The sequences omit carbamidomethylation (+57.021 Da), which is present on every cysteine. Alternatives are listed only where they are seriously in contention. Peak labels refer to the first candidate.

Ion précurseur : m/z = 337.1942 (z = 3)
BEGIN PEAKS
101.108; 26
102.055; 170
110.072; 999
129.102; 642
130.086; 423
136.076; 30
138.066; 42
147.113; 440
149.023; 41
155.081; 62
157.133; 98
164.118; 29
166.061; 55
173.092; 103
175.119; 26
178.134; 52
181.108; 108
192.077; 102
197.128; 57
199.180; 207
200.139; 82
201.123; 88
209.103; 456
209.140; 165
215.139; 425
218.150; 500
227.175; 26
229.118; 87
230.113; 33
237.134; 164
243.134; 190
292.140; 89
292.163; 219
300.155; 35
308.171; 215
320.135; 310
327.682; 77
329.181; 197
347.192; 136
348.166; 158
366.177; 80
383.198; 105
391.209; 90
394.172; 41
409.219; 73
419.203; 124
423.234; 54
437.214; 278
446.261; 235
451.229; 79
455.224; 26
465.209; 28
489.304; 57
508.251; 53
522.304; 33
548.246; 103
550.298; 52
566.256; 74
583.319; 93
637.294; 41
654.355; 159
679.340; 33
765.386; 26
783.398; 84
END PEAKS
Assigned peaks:
y1+ 147.113
y2+ 218.150
y3+ 347.192
y4+ 446.261
y5+ 583.319
y5++ 292.163
y6+ 654.355
y6++ 327.682
y7+ 783.398
b2+ 227.175
y1-H2O+ 129.102
y1-NH3+ 130.086
y2-H2O+ 200.139
y2-NH3+ 201.123
y3-H2O+ 329.181
y7-H2O+ 765.386
y7-H2O++ 383.198
a2+ 199.180
int AH-CO 181.108
int AH 209.103
int HV-CO 209.140
int LE-CO 215.139
int VE 229.118
int HV 237.134
int LE 243.134
int VEA 300.155
int AHV 308.171
int HVE-H2O 348.166
int HVE 366.177
int EAHV 437.214
int LEAH 451.229
imm(K) 101.108
imm(E) 102.055
imm(H) 110.072
Peptide candidates:
1) ILEAHVEAK [99%]
Formula: C45H76N12O14 | Precursor mass error: +0.4 ppm | Explained intensity: 79% | Source protein: Tripartite motif-containing protein 72 (Trim72, Q1XH17) | Protein positions: 390-398 | Precursor neutral mass: 1008.561 Da | Order not shown by the fragments: none

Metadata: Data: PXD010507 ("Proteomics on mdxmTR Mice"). In terms of species, the sample is from Mus musculus. Experimental condition: strain: mdxmTR; material: skeletal muscle. The proteins underwent trypsin digestion. Instrument: Q Exactive.